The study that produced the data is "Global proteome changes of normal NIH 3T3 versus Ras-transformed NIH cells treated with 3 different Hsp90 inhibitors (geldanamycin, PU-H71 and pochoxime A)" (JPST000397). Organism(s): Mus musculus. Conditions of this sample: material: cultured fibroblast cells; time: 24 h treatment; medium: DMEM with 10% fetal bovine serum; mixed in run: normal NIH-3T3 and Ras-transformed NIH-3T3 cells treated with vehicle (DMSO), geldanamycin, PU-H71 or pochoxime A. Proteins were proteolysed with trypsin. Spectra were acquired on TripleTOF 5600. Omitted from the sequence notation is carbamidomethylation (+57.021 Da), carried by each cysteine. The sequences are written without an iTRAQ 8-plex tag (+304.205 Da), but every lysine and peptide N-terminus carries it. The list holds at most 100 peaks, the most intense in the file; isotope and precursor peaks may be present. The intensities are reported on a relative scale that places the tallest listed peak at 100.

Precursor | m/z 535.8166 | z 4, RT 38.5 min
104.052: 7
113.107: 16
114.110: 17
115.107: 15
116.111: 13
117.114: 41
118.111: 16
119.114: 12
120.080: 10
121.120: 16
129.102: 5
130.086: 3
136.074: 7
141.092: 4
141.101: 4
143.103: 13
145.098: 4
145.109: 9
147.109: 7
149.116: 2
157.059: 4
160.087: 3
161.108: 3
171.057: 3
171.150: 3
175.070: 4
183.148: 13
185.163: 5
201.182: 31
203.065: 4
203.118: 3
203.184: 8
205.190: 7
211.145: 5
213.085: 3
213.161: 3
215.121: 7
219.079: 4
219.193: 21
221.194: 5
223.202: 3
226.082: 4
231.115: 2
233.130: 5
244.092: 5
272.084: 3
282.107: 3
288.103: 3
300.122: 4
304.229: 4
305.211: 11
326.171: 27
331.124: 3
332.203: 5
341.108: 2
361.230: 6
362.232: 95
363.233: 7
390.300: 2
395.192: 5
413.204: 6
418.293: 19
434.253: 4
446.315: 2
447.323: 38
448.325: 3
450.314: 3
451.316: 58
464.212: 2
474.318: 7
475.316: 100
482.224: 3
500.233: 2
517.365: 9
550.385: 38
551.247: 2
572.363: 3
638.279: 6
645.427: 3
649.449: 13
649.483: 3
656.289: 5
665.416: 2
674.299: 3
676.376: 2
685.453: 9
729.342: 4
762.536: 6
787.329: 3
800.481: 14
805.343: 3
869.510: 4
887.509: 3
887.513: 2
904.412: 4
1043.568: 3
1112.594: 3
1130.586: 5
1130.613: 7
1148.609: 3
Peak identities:
  104.052 imm(M)
  113.107 reporter
  114.110 reporter
  115.107 reporter
  116.111 reporter
  117.114 reporter
  118.111 reporter
  119.114 reporter
  121.120 reporter
  157.059 SS-H2O internal
  175.070 SS internal
  183.148 IP-CO internal
  185.163 VI-CO internal
  203.065 DS internal
  211.145 IP internal
  213.161 VI internal
  219.079 SM internal
  231.115 MV internal
  305.211 whole tag
  326.171 PLD internal
  362.232 b1
  363.233 b1 isotope
  413.204 PLDS internal
  447.323 a2
  448.325 a2 isotope
  451.316 y1
  475.316 b2
  500.233 PLDSS internal
  550.385 y2
  572.363 b3
  649.449 y3
  685.453 b4
  762.536 y4
  800.481 b5
  869.510 b6-H2O
  887.513 b6
  1043.568 b8-H2O
  1130.586 b9-H2O
  1148.609 b9
Candidate: GIPLDSSSSMVIVVK [99%]
Modified residues: only the fixed ones
Formula: C81[13C]14H166N22[15N]2O28S
Theoretical neutral mass: 2139.2435 Da
Backbone bonds with an ion: 11 of 14
Species: Mus musculus